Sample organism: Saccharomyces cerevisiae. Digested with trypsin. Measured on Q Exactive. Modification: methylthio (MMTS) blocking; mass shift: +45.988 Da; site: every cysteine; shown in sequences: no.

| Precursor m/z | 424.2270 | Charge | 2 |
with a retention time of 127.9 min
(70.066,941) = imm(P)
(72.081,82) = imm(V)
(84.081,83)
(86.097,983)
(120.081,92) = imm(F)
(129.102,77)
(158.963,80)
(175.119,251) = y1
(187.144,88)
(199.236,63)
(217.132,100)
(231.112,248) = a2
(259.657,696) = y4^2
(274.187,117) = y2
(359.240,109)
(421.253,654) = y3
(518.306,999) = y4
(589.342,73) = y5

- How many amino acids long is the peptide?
  The peptide has 7 residues.

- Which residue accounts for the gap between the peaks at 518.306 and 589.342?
  Here the gap is 71.036, a match for alanine (A) with its residue mass of 71.037.

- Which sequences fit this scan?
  {"(pyro)-QFAPFVR": "99%"}

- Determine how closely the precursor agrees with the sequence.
  The m/z calculates to 424.2267, so the error is +0.7 ppm.

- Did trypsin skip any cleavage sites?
  None.